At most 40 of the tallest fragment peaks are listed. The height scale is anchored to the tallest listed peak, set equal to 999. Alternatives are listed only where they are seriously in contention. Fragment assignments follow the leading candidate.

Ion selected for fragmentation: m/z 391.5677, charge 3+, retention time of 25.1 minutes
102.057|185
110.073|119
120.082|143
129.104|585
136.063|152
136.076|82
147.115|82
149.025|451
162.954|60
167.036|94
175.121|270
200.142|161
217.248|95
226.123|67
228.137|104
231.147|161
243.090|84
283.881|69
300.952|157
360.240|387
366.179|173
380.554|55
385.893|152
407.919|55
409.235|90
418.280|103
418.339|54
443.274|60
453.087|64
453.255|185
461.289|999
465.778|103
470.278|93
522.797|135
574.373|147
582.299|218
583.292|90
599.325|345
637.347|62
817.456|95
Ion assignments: 102.057 = immonium E; 175.121 = y1; 200.142 = int. NL-CO; 226.123 = b2-NH3; 228.137 = int. NL; 231.147 = y4++; 360.240 = y3; 385.893 = parent-NH3+++; 409.235 = y7++; 443.274 = y4-H2O; 453.255 = b4-NH3; 461.289 = y4; 465.778 = y8++; 470.278 = b4; 522.797 = y9++; 574.373 = y5; 582.299 = b5-NH3; 599.325 = b5; 817.456 = y7
Peptide: KNLNELTGKR
Reliability: almost certain, 99%
Elemental formula: C49H89N17O16; Theoretical neutral mass: 1171.6673 Da; Cleavages seen: 8 of 9; Source protein: Small ribosomal subunit protein uS3 (rpsC, A0AAW9JXW7); Residues: 88-97; Taxon: Carnobacterium maltaromaticum; Residues the ladder does not order: G8-K9

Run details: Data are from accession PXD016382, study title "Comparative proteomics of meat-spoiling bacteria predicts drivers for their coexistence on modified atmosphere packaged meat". Recorded for this sample: material: bacterial cells; medium: meat simulation medium; time: exponential growth phase. The sample was digested using trypsin. These are HCD spectra acquired on Q Exactive HF-X.